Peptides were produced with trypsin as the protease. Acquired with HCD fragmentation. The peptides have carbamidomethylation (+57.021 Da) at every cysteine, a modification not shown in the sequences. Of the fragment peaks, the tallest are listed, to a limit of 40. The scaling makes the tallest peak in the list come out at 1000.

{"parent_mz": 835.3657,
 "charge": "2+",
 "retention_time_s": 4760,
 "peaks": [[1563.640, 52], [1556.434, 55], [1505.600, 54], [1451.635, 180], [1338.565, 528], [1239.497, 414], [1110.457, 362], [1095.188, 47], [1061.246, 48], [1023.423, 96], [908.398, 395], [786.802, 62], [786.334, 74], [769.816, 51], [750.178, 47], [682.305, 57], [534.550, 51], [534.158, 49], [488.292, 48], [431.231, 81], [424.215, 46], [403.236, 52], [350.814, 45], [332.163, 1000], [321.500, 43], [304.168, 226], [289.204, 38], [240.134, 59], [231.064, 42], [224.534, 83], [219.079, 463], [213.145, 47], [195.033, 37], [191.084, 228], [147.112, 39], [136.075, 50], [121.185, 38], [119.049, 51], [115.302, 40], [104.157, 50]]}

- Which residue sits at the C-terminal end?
  Lysine, written K.

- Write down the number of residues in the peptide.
  The peptide is 14 residues long.

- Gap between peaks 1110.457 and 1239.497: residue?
  Subtraction gives 129.040, which matches the residue mass of glutamate (E) (129.043).

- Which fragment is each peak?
  147.112 [y1 +K] | 424.215 [y3 +NY] | 682.305 [y5 +EE] | 908.398 [y7 +PE] | 1023.423 [y8 +D] | 1110.457 [y9 +S] | 1239.497 [y10 +E] | 1338.565 [y11 +V] | 219.079 [b2 +M[Oxidation]A] | 332.163 [b3 +I] | 431.231 [b4 +V] | 1505.600 [b13-H2O] | 191.084 [a2] | 304.168 [a3] | 403.236 [a4] | 136.075 [Y immonium]

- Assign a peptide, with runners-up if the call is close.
  M[Oxidation]AIVESDPEEENYK
Confidence in the match: 99%

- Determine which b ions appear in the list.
  b2, b3 and b4.

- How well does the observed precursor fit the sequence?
  From the calculated m/z, 835.3667, an error of -1.2 ppm follows.